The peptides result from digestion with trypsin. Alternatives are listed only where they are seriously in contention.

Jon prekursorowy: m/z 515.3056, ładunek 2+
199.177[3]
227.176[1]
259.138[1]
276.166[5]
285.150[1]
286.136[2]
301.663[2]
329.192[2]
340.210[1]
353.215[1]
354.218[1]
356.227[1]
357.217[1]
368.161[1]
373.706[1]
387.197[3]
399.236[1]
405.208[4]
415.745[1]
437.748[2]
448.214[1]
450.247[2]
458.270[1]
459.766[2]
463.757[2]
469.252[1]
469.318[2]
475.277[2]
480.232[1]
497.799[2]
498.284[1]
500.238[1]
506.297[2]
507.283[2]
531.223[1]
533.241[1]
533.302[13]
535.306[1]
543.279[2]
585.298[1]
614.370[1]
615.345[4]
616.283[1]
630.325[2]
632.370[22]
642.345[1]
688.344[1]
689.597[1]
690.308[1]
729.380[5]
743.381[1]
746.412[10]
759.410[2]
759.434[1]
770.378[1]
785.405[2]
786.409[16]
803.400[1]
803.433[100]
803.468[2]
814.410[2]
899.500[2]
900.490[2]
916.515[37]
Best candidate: LLGNVKETR - confident
Modified residues: none | Theoretical neutral mass: 1028.5978 Da | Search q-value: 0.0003
Fragment matches: a(2) = 199.177, b(2) = 227.176, y(2)-NH3 = 259.138, y(2) = 276.166, y(6)++ = 373.706, y(3)-H2O = 387.197, int GNVK = 399.236, y(3) = 405.208, y(8)-NH3++ = 450.247, precursor-H2O++ = 506.297, y(4) = 533.302, y(5)-NH3 = 615.345, y(5) = 632.370, y(6)-NH3 = 729.380, y(6) = 746.412, y(7)-NH3 = 786.409, y(7) = 803.433, y(8) = 916.515